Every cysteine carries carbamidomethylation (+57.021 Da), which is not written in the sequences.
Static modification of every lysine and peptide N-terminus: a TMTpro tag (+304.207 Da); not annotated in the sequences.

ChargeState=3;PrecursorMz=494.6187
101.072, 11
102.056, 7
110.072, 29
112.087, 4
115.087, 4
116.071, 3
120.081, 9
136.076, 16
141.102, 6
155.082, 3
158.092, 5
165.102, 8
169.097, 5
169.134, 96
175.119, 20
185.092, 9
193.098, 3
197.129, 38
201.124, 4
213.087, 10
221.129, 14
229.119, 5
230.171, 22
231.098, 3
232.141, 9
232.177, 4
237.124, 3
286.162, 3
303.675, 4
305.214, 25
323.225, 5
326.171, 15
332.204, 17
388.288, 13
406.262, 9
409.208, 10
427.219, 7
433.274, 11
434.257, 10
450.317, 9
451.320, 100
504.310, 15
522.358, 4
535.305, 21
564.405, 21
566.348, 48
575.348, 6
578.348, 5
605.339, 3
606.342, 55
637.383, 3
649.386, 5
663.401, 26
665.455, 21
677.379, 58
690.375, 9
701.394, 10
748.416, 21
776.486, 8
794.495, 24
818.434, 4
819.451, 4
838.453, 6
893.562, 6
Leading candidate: TEAAAAPDK
Probability: 0.99
Alternatives: none
Modifications: only the fixed ones
Molecular formula: C52[13C]14H110N12[15N]4O21
Calculated monoisotopic mass: 1480.8383 Da
Error: -2.7 ppm
Backbone bonds with an ion: 8 of 8
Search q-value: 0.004
Order not fixed by the main ion series: none
Peak assignments:
451.32 y1
677.38 b4
606.34 b3
566.35 y2
663.40 y3
305.21 intact tag
748.42 b5
535.31 b2
332.20 y3++
406.26 b1
102.06 Imm-E
649.39 a4
578.35 a3
819.45 b6

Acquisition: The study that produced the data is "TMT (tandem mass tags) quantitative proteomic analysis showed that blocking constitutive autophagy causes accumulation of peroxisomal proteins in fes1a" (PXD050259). Sample from Arabidopsis thaliana. Protease: trypsin. Measured on Q Exactive HF (HCD).